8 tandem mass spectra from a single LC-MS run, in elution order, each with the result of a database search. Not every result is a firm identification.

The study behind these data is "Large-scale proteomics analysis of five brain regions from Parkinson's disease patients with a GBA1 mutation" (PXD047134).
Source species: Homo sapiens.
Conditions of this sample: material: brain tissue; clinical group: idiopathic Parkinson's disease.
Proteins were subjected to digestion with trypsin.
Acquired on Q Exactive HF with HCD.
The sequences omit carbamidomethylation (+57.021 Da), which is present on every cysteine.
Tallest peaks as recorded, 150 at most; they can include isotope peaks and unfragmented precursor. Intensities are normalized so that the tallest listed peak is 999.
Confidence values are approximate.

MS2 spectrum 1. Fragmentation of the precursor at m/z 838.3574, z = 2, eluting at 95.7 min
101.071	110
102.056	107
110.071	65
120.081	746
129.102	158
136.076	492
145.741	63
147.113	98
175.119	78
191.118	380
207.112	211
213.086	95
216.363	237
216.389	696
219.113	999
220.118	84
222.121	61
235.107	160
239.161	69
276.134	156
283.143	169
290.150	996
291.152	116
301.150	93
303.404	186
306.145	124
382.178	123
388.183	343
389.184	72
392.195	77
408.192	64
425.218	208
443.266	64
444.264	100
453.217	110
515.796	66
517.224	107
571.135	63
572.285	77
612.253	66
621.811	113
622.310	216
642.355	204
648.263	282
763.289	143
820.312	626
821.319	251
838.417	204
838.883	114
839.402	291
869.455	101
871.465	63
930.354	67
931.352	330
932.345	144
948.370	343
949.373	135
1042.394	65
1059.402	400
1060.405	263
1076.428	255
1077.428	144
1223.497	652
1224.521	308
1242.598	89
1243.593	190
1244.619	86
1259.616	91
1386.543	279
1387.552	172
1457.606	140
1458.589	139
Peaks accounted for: {"147.113": "y1", "301.150": "y3", "388.183": "y4", "517.224": "y5", "648.263": "y6", "763.289": "y7", "820.312": "y8", "948.370": "y9", "1076.428": "y10", "1223.497": "y11", "612.253": "y11(2+)", "1457.606": "y13", "219.113": "b2", "290.150": "b3", "453.217": "b4", "129.102": "y1-18", "930.354": "y9-18", "931.352": "y9-17", "1059.402": "y10-17", "191.118": "a2", "425.218": "a4", "207.112": "internal AY-28", "235.107": "internal AY", "276.134": "internal FQ", "306.145": "internal AAY", "382.178": "internal AYF", "101.071": "immonium Q", "102.056": "immonium E", "120.081": "immonium F", "136.076": "immonium Y", "220.118": "b2+i", "291.152": "b3+i", "389.184": "y4+i", "821.319": "y8+i", "949.373": "y9+i", "1060.405": "y10-17+i", "1077.428": "y10+i"}
Likeliest peptide: FAAYFQQGDMESN(-17.03)GK
Conf.: fair, 75%
Next best: none

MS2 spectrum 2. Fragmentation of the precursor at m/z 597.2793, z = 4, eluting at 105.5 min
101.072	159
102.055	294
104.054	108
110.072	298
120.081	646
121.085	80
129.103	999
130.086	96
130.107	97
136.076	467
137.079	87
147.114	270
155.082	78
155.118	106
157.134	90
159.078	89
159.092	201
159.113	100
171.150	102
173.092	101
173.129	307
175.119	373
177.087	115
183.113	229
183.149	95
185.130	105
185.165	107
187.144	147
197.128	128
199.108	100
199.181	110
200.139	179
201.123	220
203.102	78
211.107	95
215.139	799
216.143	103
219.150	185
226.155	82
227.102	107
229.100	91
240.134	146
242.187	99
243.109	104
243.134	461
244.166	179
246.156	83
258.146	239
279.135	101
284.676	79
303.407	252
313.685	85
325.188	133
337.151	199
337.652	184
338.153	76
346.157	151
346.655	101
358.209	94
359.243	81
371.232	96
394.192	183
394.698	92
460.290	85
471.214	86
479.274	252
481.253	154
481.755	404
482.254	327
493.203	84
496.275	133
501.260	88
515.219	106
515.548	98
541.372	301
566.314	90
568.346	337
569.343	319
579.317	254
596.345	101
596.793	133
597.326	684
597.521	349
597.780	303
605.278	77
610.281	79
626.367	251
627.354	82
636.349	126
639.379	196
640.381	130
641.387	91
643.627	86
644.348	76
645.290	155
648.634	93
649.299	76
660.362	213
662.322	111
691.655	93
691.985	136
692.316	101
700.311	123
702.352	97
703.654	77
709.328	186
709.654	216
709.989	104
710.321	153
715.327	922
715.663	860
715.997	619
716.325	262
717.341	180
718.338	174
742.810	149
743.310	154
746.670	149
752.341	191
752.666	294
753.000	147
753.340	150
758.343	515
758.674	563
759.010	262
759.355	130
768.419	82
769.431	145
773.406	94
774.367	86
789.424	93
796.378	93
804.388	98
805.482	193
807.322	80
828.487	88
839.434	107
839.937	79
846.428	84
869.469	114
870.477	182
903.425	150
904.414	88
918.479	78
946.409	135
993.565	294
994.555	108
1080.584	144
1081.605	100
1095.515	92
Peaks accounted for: -
Likeliest peptide: unknown

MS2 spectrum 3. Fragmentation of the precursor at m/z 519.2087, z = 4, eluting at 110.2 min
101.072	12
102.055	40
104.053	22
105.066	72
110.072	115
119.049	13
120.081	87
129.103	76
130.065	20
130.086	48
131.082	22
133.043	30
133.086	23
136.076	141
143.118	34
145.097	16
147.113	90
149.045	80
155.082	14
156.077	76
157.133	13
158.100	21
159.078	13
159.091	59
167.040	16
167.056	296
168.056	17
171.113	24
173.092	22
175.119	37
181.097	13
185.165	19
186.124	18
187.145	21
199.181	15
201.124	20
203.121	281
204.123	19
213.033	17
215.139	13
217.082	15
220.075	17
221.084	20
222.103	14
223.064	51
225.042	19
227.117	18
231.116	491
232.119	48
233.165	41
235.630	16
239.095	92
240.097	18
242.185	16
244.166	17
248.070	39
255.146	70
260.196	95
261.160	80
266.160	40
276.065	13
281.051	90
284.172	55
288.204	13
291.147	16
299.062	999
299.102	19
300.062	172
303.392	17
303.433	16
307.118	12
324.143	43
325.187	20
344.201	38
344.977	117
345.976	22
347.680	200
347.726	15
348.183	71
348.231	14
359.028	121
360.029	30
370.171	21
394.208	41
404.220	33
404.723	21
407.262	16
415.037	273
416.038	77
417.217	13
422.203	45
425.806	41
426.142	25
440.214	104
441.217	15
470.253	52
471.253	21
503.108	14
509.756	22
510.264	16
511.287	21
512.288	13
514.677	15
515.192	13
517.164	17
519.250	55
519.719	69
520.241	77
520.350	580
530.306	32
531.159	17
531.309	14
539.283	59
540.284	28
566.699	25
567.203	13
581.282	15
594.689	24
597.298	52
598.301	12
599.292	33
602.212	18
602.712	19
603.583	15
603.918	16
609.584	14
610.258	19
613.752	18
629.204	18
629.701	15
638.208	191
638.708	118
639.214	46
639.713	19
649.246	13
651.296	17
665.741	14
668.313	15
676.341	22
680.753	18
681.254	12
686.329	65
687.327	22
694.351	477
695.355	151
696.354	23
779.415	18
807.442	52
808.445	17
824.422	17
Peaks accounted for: {"147.113": "y1", "284.172": "y2", "470.253": "y3", "235.630": "y3(2+)", "599.292": "y4", "686.329": "y5", "651.296": "y10(2+)", "609.584": "y14(3+)", "248.070": "b2", "638.208": "b10(2+)", "129.103": "y1-18", "130.086": "y1-17", "266.160": "y2-18", "227.117": "y3-17(2+)", "581.282": "y4-18", "291.147": "y4-18(2+)", "668.313": "y5-18", "629.204": "b10-18(2+)", "220.075": "a2", "102.055": "immonium E", "110.072": "immonium H", "133.043": "immonium C(cam)", "136.076": "immonium Y", "159.091": "immonium W", "471.253": "y3+i", "629.701": "b10-18(2+)+i", "638.708": "b10(2+)+i", "639.214": "b10(2+)+2i", "639.713": "b10(2+)+3i", "687.327": "y5+i"}
Likeliest peptide: SCCDYSLHVDISEWHK, carrying a calcium ion in place of two protons (+37.947 Da) at an undetermined site
Conf.: tentative, 40%
Next best: none

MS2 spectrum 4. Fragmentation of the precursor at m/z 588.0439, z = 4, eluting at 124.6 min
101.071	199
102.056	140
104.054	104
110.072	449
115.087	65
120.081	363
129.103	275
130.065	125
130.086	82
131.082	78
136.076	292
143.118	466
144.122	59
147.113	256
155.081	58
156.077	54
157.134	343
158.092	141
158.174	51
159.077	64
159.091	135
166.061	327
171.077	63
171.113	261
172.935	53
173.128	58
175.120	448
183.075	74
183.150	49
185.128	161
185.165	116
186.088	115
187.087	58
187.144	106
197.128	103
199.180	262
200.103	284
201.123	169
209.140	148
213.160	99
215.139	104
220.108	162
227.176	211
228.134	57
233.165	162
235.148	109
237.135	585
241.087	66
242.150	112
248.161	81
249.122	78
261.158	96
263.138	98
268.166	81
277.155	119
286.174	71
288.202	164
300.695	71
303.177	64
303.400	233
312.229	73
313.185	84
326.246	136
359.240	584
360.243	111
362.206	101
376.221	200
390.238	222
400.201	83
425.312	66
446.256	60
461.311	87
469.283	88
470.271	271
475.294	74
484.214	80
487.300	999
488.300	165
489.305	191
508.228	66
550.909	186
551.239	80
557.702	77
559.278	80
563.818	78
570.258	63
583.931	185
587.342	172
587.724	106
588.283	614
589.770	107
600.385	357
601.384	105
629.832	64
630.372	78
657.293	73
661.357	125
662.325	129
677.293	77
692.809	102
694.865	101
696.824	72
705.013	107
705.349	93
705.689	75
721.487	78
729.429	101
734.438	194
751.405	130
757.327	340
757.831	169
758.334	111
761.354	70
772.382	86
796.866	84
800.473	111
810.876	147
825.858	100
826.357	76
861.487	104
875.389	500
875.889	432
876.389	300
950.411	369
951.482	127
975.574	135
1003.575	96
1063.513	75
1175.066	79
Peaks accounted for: {"175.120": "y1", "288.202": "y2", "359.240": "y3", "487.300": "y4", "600.385": "y5", "300.695": "y5(2+)", "729.429": "y6", "800.473": "y7", "705.013": "y17(3+)", "237.135": "b2", "400.201": "b3", "589.770": "b9(2+)", "810.876": "b13(2+)", "875.389": "b14(2+)", "583.931": "b14(3+)", "158.092": "y1-17", "470.271": "y4-17", "209.140": "a2", "313.185": "internal IQA", "101.071": "immonium Q", "102.056": "immonium E", "110.072": "immonium H", "136.076": "immonium Y", "360.243": "y3+i", "488.300": "y4+i", "601.384": "y5+i", "705.349": "y17(3+)+i", "705.689": "y17(3+)+2i", "875.889": "b14(2+)+i", "876.389": "b14(2+)+2i"}
Likeliest peptide: VHYLEQQNKEIEAEIQALR with a calcium ion in place of two protons (+37.947 Da); the site is not settled
Conf.: good, 90%
Next best: none

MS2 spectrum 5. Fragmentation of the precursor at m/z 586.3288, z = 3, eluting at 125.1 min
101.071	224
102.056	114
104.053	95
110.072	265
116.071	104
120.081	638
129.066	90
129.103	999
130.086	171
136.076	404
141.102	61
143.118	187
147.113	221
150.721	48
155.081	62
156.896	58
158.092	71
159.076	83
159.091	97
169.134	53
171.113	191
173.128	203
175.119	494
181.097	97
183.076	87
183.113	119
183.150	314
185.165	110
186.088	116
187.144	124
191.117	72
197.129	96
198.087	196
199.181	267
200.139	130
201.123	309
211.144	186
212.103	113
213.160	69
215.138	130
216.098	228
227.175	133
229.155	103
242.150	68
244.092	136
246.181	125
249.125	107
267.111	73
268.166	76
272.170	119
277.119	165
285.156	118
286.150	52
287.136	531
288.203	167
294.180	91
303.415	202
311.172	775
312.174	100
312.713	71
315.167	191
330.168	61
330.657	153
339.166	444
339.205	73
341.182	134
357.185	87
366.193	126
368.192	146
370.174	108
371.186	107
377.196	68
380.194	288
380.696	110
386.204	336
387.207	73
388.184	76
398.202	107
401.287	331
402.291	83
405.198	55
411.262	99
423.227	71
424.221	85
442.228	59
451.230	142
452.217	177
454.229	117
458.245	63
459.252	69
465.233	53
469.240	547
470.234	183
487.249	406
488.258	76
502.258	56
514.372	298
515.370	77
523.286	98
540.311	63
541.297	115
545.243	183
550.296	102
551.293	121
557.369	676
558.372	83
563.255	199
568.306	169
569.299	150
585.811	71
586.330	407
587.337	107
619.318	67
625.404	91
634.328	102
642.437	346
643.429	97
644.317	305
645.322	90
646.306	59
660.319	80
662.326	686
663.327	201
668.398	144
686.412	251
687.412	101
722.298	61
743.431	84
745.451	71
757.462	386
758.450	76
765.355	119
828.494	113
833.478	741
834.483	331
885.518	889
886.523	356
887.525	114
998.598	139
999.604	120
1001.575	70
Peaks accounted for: {"175.119": "y1", "288.203": "y2", "401.287": "y3", "514.372": "y4", "642.437": "y5", "757.462": "y6", "828.494": "y7", "885.518": "y8", "998.598": "y9", "563.255": "b6", "662.326": "b7", "380.194": "b8(2+)", "158.092": "y1-17", "625.404": "y5-17", "545.243": "b6-18", "644.317": "b7-18", "371.186": "b8-18(2+)", "183.113": "a2", "634.328": "a7", "586.330": "precursor(3+)", "242.150": "internal LGA", "244.092": "internal GAD", "268.166": "internal PLG", "339.205": "internal PLGA", "411.262": "internal TVPL", "454.229": "internal PLGAD", "101.071": "immonium Q", "110.072": "immonium H", "380.696": "b8(2+)+i", "402.291": "y3+i", "645.322": "b7-18+i", "663.327": "b7+i", "886.523": "y8+i", "887.525": "y8+2i", "999.604": "y9+i"}
Likeliest peptide: LD(-18.01)GHGTVPLGADQILLR
Conf.: tentative, 45%
Next best: LDGHGT(-18.01)VPLGADQILLR - tentative, 40%
Same sequence; the site is what is uncertain.

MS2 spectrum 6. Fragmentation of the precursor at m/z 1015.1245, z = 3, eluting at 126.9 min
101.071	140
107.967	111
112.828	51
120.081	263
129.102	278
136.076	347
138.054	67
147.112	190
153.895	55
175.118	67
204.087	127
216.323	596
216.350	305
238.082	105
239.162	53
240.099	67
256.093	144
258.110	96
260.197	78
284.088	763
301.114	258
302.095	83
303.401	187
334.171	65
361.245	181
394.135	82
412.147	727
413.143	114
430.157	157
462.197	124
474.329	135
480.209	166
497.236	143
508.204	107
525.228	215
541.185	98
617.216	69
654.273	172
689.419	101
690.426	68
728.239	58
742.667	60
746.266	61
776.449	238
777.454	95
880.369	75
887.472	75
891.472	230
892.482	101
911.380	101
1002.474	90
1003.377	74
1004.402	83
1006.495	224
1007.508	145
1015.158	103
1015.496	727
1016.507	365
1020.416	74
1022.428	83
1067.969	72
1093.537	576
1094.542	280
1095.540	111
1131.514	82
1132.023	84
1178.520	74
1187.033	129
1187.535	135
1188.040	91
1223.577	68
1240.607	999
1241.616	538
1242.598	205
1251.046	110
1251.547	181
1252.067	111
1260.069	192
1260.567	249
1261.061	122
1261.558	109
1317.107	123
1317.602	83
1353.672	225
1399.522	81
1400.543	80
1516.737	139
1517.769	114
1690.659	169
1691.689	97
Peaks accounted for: -
Likeliest peptide: unknown

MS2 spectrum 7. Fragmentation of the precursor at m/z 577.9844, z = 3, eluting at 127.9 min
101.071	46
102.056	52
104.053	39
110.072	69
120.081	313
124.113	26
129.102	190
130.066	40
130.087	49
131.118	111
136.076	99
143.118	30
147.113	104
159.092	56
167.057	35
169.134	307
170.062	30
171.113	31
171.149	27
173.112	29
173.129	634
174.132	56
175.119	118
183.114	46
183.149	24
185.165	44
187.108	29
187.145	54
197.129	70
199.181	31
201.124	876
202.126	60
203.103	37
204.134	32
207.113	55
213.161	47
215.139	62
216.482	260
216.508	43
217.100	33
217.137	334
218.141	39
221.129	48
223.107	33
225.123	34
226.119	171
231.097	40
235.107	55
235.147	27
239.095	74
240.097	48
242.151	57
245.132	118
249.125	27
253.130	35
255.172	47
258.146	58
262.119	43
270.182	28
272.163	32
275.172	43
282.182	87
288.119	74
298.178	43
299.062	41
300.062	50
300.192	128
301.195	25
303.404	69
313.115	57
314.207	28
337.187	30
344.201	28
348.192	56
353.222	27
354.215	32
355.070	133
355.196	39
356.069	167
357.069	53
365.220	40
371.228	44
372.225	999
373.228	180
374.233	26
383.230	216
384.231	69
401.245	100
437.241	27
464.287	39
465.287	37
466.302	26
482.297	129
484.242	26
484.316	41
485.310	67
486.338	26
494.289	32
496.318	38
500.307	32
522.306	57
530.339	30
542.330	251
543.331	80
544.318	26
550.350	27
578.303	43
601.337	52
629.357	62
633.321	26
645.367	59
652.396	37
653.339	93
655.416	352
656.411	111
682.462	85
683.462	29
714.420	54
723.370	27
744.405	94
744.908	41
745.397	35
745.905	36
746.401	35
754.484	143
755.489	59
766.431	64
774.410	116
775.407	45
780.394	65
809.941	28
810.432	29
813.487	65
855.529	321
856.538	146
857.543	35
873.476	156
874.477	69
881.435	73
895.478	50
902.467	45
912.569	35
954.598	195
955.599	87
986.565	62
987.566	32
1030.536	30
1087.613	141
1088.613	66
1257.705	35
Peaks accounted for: {"175.119": "y1", "530.339": "y4", "645.367": "y5", "774.410": "y6", "873.476": "y7", "437.241": "y7(2+)", "986.565": "y8", "1087.613": "y9", "1257.705": "y11", "629.357": "y11(2+)", "744.405": "y13(2+)", "245.132": "b2", "217.137": "a2", "102.056": "immonium E", "104.053": "immonium M", "218.141": "a2+i", "744.908": "y13(2+)+i", "775.407": "y6+i", "874.477": "y7+i", "987.566": "y8+i", "1088.613": "y9+i"}
Likeliest peptide: IMTEGITIVEDINKR
Conf.: good, 90%
Next best: none

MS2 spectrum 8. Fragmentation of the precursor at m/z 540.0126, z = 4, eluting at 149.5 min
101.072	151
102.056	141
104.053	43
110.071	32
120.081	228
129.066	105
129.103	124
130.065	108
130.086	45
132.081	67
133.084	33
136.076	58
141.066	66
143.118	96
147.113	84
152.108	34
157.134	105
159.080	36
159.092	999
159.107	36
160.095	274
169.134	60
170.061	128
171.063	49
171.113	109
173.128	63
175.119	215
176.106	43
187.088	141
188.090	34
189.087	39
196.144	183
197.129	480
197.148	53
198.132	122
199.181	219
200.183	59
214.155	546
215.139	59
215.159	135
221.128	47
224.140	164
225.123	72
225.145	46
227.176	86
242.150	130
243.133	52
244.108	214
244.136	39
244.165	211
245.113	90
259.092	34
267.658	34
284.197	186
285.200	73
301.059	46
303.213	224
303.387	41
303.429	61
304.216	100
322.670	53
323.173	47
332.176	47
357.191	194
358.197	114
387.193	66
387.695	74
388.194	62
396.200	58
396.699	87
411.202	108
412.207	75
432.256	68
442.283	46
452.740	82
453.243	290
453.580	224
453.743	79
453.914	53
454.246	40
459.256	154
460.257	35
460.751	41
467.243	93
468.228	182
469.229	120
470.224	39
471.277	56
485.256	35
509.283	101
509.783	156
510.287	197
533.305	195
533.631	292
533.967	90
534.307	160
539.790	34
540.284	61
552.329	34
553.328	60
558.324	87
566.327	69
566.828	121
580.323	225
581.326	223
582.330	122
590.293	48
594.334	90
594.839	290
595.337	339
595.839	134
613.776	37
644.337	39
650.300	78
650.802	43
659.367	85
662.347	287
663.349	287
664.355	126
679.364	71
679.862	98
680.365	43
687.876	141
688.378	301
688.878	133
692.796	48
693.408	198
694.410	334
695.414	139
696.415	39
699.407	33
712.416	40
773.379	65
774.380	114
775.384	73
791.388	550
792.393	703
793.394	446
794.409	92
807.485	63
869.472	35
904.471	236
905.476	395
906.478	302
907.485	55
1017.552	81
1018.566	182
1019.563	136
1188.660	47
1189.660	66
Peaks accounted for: -
Likeliest peptide: no peptide assigned